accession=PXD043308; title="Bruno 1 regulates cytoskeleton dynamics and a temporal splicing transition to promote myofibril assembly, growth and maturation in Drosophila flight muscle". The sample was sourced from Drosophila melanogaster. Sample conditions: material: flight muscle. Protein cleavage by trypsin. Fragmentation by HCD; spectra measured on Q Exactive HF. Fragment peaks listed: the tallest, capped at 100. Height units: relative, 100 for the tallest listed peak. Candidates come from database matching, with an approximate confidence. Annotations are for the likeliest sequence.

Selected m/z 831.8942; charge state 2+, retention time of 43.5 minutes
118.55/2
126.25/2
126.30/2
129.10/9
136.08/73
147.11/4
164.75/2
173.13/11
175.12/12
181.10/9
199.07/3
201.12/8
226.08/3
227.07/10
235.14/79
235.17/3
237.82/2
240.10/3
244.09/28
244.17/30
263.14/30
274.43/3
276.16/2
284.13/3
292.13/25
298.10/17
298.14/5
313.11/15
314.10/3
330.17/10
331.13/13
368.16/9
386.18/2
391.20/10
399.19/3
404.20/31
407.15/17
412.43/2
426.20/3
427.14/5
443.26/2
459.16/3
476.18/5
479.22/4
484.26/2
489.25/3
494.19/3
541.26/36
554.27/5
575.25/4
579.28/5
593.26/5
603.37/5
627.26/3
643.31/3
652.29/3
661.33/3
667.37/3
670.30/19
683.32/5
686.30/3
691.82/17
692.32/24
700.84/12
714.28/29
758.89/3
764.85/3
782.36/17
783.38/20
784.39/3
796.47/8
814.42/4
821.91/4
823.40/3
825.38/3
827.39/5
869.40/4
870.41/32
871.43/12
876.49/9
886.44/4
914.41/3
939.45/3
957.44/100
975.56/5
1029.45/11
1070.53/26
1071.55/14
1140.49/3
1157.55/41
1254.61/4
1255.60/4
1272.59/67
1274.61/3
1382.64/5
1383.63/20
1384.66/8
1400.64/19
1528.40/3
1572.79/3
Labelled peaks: 129.10 y1-H2O, 136.08 Imm-Y, 147.11 y1, 173.13 int. SI-CO, 201.12 int. SI, 235.14 a2, 244.09 int. QD, 244.17 y2, 263.14 b2, 292.13 int. YQ, 298.10 int. HC[Carbamidomethyl], 313.11 int. QDS-H2O, 331.13 int. QDS, 391.20 b3, 404.20 y3, 407.15 int. YQD, 427.14 int. EHC[Carbamidomethyl], 479.22 y8²⁺, 541.26 y4, 575.25 b5-H2O, 579.28 y10²⁺, 593.26 b5, 652.29 y5-H2O, 670.30 y5, 691.82 y12-H2O²⁺, 692.32 y12-NH3²⁺, 700.84 y12²⁺, 782.36 y13²⁺, 783.38 y6, 870.41 y7, 939.45 y8-H2O, 957.44 y8, 1070.53 y9, 1157.55 y10, 1272.59 y11, 1382.64 y12-H2O, 1383.63 y12-NH3, 1400.64 y12
Candidates, best first:
- VYQDSISSLEHC[Carbamidomethyl]PK (prob. 99%)
PTMs: carbamidomethylation on C12; Chemical formula: C71H111N19O25S; Monoisotopic mass: 1661.7719 Da; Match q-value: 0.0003; Protein match: Delta(3,5)-Delta(2,4)-dienoyl-CoA isomerase, mitochondrial (Dmel\CG9577, Q9W5W8); Position in protein: 134-147; Organism: Drosophila melanogaster; Observed mass: 1661.774 Da